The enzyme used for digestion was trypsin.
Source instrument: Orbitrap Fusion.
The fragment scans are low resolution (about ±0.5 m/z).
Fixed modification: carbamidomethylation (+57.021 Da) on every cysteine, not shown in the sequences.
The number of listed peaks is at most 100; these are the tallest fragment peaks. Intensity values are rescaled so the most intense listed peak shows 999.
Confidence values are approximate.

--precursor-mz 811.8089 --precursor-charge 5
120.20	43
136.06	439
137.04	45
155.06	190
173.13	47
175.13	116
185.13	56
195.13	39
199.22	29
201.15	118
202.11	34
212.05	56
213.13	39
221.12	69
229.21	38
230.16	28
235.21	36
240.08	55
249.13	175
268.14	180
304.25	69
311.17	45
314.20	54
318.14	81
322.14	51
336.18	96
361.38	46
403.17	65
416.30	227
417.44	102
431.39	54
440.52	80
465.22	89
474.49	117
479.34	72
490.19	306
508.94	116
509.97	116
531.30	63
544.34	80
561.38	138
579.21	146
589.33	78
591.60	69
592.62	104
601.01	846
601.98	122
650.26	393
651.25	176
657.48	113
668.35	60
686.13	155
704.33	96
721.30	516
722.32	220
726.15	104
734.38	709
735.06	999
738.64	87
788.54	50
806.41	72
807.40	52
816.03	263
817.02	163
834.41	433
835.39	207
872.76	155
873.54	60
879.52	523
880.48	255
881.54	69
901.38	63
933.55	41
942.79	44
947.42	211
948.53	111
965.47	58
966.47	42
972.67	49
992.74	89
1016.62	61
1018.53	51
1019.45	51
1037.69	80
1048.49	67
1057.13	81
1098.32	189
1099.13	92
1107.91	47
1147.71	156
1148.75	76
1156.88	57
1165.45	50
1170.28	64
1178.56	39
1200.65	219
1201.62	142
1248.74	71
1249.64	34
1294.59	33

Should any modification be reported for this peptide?
Yes. What should be reported: cyclisation to pyroglutamate on the N-terminus.

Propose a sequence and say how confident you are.
[Gln->pyro-Glu]-QHSENAALIAEFLDGHPAVQTVLYPGLPSHPNHDVAAR [confident, 99%]

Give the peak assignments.
Imm-F (120.20), Imm-Y (136.06), y1 (175.13), a2 (221.12), b2 (249.13), b3-H2O (318.14), b3 (336.18), y4 (416.30), b4 (465.22), b9++ (474.49), y9++ (508.94), y5 (531.30), b5 (579.21), y11++ (601.01), b6 (650.26), b6 iso1 (651.25), y12++ (657.48), y6 (668.35), y13++ (686.13), b7-NH3 or b13++ (704.33), b7 (721.30), b7 iso1 (722.32), y14++ (734.38), b21+++ (738.64), a8 (806.41), y15++ (816.03), b8 (834.41), b8 iso1 (835.39), y16++ (872.76), y8 (879.52), y8 iso1 (880.48), b9 (947.42), b9 iso1 (948.53), y18++ (972.67), b19++ (992.74), y9 (1016.62), b10 (1018.53), b22-H2O++ or b11 (1147.71), y22++ (1170.28), y11 (1200.65), y11 iso1 (1201.62), b12 (1294.59)